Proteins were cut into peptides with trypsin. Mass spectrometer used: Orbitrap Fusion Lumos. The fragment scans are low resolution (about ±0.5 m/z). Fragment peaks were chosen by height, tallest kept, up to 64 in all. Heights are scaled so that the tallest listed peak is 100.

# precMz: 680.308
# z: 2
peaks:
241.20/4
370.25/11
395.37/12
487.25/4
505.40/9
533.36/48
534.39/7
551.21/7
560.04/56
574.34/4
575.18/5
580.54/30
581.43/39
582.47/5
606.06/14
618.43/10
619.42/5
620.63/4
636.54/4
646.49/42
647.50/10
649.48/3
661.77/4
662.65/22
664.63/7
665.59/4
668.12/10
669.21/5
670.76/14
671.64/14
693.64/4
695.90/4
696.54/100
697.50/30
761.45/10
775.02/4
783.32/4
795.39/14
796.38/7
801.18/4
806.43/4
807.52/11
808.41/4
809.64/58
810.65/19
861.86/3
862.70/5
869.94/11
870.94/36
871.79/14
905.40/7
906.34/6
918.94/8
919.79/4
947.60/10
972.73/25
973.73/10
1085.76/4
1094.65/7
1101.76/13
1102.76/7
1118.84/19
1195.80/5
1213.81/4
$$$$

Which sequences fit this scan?
  EEEYIDWFTK	99%

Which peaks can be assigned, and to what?
395.37: y3
581.43: y4
696.54: y5
809.64: y6
972.73: y7
1101.76: y8
241.20: b2-18
370.25: b3-18
533.36: b4-18
646.49: b5-18
761.45: b6-18
947.60: b7-18
1094.65: b8-18
1195.80: b9-18
636.54: a5
582.47: y4 isotope
647.50: b5-18 isotope
697.50: y5 isotope
810.65: y6 isotope
973.73: y7 isotope
1102.76: y8 isotope

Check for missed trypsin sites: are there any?
No missed sites.

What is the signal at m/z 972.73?
Peak at m/z 972.73, assigned y7: the last 7 residues (YIDWFTK), charge 1+.